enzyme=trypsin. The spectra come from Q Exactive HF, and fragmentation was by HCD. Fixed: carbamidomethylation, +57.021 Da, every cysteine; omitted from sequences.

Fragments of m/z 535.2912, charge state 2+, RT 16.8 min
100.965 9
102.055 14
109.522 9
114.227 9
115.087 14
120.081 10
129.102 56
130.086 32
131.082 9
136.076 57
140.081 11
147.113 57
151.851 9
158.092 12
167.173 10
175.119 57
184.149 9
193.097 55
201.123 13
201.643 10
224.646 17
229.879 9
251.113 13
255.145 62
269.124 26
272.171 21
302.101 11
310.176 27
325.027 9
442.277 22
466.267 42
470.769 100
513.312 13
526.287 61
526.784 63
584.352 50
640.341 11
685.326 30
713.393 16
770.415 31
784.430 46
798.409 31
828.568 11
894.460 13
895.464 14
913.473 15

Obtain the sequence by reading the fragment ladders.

The neutral mass calculated from the precursor m/z 535.2912 and charge 2+ is 1068.568 Da.

Here is the y series, read from the C-terminus and starting from water plus a proton (19.018):
y1 175.119: +156.101 = R
y2 272.171: +97.052 = P
y4 442.277: +170.106 = possibly A + V, or G + L/I (order not shown)
y5 513.312: +71.035 = A
y6 584.352: +71.040 = A
y7 713.393: +129.041 = E
y8 784.430: +71.037 = A
Going from the last y ion to the whole peptide (MH+): 285.15 = possibly E + R, or V + W (order not shown)

b ions: N-terminus first, starting mass one proton (1.007):
b(n) 685.326: +684.319 = an unresolved gap
b(n) 798.409: +113.083 = L/I
b(n) 895.464: +97.055 = P
End of the b ladder to MH+ - H2O: 156.10 = R

From b 685.326, y 442.277 and the neutral mass: 57.02 = G

The steps fix [285.15 Da]AEAAGLPR, where a mass stands for residues that they leave open. Mass does not tell L from I, so L stands for either.

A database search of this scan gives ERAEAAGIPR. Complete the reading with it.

Gap 285.15 -> ER (285.144)
Calculated mass 1068.568 Da; observed 1068.568 Da.

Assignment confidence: 99%
Peak identities:
a1	102.055
y1-NH3	158.092
y1	175.119
y2-NH3	255.145
b2-NH3	269.124
y2	272.171
y4	442.277
y9 2+	470.769
y5	513.312
p-H2O 2+	526.287
p-H2O 2+ 13C	526.784
y6	584.352
b7	685.326
y7	713.393
a8	770.415
y8	784.430
b8	798.409
b9	895.464